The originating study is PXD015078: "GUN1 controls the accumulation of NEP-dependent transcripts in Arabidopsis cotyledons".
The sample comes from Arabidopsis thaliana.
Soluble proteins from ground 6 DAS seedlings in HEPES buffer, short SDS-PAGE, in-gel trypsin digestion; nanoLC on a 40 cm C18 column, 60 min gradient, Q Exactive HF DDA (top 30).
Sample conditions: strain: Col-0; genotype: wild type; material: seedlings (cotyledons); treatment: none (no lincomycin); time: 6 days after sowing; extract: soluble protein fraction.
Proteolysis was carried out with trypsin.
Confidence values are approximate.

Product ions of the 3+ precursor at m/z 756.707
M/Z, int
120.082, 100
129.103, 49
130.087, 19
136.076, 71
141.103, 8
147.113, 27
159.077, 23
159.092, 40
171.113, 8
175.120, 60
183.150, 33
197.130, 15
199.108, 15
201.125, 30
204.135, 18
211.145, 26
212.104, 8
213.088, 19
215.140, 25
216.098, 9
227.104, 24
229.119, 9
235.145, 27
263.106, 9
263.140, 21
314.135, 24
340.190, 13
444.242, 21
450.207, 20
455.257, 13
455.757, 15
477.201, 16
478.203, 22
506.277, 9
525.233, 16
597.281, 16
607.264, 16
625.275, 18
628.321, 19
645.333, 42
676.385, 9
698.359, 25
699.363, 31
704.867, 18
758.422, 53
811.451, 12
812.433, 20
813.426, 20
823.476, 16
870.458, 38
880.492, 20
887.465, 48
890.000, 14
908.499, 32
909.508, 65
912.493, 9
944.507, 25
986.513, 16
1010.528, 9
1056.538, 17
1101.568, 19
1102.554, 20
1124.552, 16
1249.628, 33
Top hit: SAGTPEIAYTFDAGPNAVM[+15.9949]IAR, strong
Modified residues: oxidation on M19
Monoisotopic mass: 2267.0892 Da
Intensity explained: 29%
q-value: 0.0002
Protein's organism: Arabidopsis thaliana
Measured neutral mass: 2267.099 Da
Matched peaks:
m/z 175.120: y1
m/z 506.277: y4
m/z 676.385: y6
m/z 887.465: y8
m/z 444.242: y8++
m/z 944.507: y9
m/z 159.077: b2
m/z 216.098: b3
m/z 823.476: y8-CH4SO
m/z 870.458: y8-NH3
m/z 525.233: b6-H2O
m/z 340.190: int. PEI
m/z 120.082: immonium F
m/z 136.076: immonium Y